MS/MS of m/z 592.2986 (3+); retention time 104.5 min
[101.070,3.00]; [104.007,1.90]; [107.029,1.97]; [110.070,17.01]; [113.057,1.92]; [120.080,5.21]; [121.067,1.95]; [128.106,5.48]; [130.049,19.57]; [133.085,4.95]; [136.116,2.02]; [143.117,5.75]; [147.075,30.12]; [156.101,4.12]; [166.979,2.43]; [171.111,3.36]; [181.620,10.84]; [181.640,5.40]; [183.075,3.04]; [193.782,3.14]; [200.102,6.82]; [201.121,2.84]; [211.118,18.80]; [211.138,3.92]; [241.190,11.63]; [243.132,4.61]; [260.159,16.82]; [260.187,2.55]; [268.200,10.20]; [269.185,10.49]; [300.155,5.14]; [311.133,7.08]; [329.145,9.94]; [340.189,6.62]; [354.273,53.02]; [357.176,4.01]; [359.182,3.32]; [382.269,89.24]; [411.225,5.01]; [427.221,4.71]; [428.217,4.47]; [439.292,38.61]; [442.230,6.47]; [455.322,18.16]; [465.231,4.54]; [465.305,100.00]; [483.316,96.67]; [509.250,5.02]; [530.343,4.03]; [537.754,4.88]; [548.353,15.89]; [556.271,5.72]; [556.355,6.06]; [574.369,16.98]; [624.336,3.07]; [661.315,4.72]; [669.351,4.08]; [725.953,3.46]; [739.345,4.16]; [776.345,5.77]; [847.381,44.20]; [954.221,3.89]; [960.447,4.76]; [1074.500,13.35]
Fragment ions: 147.075: y1 +Q, 260.159: y2 +I, 411.225: b4, 661.315: b6 +SY, 847.381: b8 +AD, 1074.500: b11 +IGG, 130.049: y1-NH3, 243.132: y2-NH3, 442.230: y4-NH3, 101.070: imm Q
Peptide matches:
1. APLESYADIGGLEAQIQ (90%)
Modifications: none
Chemical formula: C78H123N19O28
Theoretical neutral mass: 1773.8785 Da
Mass error: -2.5 ppm
Explained intensity: 18%
Order not shown by the fragments: A1-E4, S5-Y6, A7-D8, I9-G11, L12-Q15

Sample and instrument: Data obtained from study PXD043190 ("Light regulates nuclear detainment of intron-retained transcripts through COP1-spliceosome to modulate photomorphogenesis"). The biological material was derived from Arabidopsis thaliana. The sample: genotype: DCS2 overexpression (YFP tag); treatment: immunoprecipitation bait DCS2 (YFP tag). Proteins were cut into peptides with trypsin. Which instrument and fragmentation? Orbitrap Fusion and HCD.